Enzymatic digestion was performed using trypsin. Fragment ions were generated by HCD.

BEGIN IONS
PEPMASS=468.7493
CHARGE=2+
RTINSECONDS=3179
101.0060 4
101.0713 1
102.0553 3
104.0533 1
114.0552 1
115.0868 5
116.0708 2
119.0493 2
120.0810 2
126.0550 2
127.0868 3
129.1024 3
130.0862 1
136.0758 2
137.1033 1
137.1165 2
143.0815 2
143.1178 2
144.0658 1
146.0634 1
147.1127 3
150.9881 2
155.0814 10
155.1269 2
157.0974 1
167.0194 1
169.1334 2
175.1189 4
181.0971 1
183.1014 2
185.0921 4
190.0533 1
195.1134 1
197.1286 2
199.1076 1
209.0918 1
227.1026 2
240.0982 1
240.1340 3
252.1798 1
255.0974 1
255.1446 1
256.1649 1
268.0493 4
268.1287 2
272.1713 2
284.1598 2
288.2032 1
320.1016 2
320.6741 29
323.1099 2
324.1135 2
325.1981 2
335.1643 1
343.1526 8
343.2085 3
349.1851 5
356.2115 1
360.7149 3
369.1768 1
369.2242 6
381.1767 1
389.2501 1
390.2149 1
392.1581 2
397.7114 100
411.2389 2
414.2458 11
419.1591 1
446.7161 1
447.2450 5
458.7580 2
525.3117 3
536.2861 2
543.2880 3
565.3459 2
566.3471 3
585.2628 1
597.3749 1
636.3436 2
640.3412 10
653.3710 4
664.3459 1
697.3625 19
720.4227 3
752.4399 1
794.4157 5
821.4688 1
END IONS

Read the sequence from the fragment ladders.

Since the precursor at m/z 468.7493 has charge 2+, its neutral mass is 935.484 Da.

The y-ion series, read from the C-terminus, with a start of 19.018 (water plus a proton):
y1 175.1189: +156.1011 = R
y2 272.1713: +97.0524 = P
y3 343.2085: +71.0372 = A
y4 414.2458: +71.0373 = A
y5 543.2880: +129.0422 = E
y6 640.3412: +97.0532 = P
y7 697.3625: +57.0213 = G
y8 794.4157: +97.0532 = P
From the final y ion to the whole peptide (MH+): 142.08 = possibly A + A

b ions in order from the N-terminus, measured from a proton (1.007):
b ion 143.0815: +142.0742 = possibly A + A
b ion 240.1340: +97.0525 = P

Putting the steps together: [142.0742 Da]PGPEAAPR. This is not a full sequence.

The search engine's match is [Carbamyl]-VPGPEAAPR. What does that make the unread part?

142.0742 = [Carbamyl]-V (calculated 142.074)
Its calculated mass is 935.482 Da, and the precursor gives 935.484.

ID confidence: 99%
Assignments:
175.12: y1 +R
272.17: y2 +P
343.21: y3 +A
414.25: y4 +A
543.29: y5 +E
640.34: y6 +P
320.67: y6^2
697.36: y7 +G
349.19: y7^2
794.42: y8 +P
397.71: y8^2
143.08: b1 +[Carbamyl]-V
240.13: b2 +P
255.14: y2-17
325.20: y3-18
115.09: a1
127.09: PG-28 internal
155.08: PG internal
199.11: PE-28 internal
209.09: PE-18 internal
227.10: PE internal
369.18: PEAA internal
381.18: PGPE internal
102.06: imm. E